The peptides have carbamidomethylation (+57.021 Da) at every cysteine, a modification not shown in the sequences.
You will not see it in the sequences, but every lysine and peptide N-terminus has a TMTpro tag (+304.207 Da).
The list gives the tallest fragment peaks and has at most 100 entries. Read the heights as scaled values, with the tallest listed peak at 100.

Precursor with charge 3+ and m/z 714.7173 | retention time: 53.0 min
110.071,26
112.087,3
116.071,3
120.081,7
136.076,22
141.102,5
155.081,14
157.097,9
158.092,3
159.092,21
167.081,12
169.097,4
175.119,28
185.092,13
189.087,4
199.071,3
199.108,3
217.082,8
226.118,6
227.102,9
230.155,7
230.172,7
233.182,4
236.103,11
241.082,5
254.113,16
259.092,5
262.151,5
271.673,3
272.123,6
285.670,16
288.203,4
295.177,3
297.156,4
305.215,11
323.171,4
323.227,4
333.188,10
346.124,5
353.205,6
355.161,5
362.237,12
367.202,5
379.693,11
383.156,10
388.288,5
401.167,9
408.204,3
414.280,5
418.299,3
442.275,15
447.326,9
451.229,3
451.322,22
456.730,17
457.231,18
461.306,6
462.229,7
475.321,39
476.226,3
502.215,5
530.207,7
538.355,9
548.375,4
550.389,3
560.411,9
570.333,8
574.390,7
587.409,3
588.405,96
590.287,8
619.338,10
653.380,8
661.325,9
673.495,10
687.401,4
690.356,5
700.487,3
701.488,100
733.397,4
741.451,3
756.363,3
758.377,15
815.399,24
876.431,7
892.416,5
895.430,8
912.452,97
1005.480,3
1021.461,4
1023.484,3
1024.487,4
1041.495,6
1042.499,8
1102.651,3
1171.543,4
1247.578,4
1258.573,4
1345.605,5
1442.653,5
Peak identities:
175.12 y1
262.15 y2
333.19 y3
462.23 y4
590.29 y5
661.33 y6
758.38 y7
379.69 y7^2+
815.40 y8
408.20 y8^2+
912.45 y9
456.73 y9^2+
1041.50 y10
362.24 b1
475.32 b2
588.41 b3
701.49 b4
158.09 y1-17
895.43 y9-17
1023.48 y10-18
447.33 a2
560.41 a3
673.50 a4
141.10 internal PA-28
155.08 internal PG
157.10 internal PS-28
167.08 internal PS-18
169.10 internal PA
185.09 internal PS
189.09 internal SE-28
199.07 internal SE-18
199.11 internal EP-28
217.08 internal SE
226.12 internal GPA
227.10 internal EP
241.08 internal EE-18
254.11 internal PSS-18
259.09 internal EE
272.12 internal PSS
297.16 internal PAQ
323.17 internal PGPA
346.12 internal SEE
401.17 internal PSSE
451.23 internal PGPAQ
530.21 internal PSSEE
112.09 imm R-17
305.22 intact tag
457.23 y9^2+ iso1
1024.49 y10-18 iso1
Likeliest peptide: GLLLPSSEEPGPAQEASR 99%
Modifications: only the fixed ones
Share of listed intensity explained: 67%
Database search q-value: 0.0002
Protein match: Separin (ESPL1, Q14674)
Location: 1804-1821
Precursor neutral mass: 2141.130 Da
Looks chimeric with: HQYYNQEWTLWDR [z=3] - y3 476.23, b2 570.33, y5 690.36, b3 733.40, y6 876.43, y7 1005.48, y9 1247.58

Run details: Taxonomy: Homo sapiens. Sample details: material: cells. The sample was digested using trypsin. Note that fragmentation was by HCD.